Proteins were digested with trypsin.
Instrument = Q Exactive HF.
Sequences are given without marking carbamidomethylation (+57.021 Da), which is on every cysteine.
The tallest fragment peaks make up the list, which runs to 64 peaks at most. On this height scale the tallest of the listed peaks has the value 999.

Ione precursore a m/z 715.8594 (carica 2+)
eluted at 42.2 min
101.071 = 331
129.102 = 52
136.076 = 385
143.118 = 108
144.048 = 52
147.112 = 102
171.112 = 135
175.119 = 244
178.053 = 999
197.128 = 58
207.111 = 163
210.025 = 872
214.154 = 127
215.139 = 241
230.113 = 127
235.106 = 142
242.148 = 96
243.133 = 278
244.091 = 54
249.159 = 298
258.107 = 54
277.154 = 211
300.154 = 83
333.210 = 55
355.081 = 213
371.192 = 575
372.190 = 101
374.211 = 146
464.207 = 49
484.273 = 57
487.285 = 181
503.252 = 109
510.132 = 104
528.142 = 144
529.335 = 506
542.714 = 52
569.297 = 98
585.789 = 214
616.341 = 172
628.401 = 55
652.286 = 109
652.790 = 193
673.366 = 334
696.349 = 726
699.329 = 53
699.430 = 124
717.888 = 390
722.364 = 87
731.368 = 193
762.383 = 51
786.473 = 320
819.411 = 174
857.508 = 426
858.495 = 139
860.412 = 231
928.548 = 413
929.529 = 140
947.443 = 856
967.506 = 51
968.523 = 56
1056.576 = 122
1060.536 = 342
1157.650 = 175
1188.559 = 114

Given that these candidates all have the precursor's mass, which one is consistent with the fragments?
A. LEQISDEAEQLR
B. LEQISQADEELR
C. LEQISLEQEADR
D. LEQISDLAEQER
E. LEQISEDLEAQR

E

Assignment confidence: near certain
Peak assignments: [(175.119, "y1"), (374.211, "y3"), (503.252, "y4"), (616.341, "y5"), (731.368, "y6"), (860.412, "y7"), (947.443, "y8"), (1060.536, "y9"), (243.133, "b2"), (371.192, "b3"), (484.273, "b4"), (585.789, "y10-18^2"), (215.139, "a2"), (101.071, "imm(Q)")]